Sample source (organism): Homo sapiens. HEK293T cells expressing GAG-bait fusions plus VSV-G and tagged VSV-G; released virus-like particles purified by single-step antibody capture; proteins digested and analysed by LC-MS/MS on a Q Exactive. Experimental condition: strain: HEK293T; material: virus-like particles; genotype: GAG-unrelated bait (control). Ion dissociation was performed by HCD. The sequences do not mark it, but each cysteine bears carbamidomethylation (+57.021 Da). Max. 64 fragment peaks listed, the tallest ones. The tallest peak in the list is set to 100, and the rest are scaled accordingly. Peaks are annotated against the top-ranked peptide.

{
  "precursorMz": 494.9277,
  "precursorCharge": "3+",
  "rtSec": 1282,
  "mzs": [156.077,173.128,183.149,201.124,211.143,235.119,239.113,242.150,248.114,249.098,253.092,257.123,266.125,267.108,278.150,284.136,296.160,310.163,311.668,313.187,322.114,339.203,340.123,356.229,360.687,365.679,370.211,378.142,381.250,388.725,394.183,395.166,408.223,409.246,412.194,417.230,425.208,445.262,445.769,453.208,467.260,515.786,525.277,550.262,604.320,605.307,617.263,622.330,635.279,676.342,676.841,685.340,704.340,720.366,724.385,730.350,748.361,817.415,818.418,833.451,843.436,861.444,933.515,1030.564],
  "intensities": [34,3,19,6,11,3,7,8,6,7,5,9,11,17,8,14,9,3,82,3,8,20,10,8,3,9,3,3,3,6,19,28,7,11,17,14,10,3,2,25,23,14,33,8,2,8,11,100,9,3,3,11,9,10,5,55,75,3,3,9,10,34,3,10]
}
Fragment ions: {"156.077": "y1", "173.128": "a2", "183.149": "internal-LP-CO", "201.124": "b2", "211.143": "internal-LP", "235.119": "internal-HP", "242.150": "internal-LQ", "253.092": "internal-DH", "257.123": "internal-QQ", "266.125": "y2-H2O", "267.108": "y2-NH3", "278.150": "internal-PPT-H2O", "284.136": "y2", "296.160": "internal-PPT", "311.668": "y5++", "322.114": "internal-SDH-H2O", "339.203": "internal-PLQ", "340.123": "internal-SDH", "365.679": "b7-H2O++", "370.211": "internal-LQQ", "394.183": "y3-H2O", "395.166": "y3-NH3", "409.246": "internal-PPTL", "412.194": "y3", "453.208": "b4", "467.260": "y8++", "515.786": "y9++", "525.277": "y4", "550.262": "b5", "605.307": "y5-NH3", "622.330": "y5", "676.342": "y12-H2O++", "676.841": "y12-H2O++ 13C", "685.340": "y12++", "720.366": "a7", "730.350": "b7-H2O", "748.361": "b7", "833.451": "a8", "843.436": "b8-H2O", "861.444": "b8", "933.515": "y8", "1030.564": "y9"}
Best match: LSDHPPTLPLQQH (secure)
Modified residues: none
Chemical formula: C66H103N19O20
Bond coverage: 10 of 12
Protein match: GRB2-related adapter protein 2 (GRAP2, O75791)
Observed mass: 1481.761 Da
Order not shown by the fragments: D3-H4, P6-T7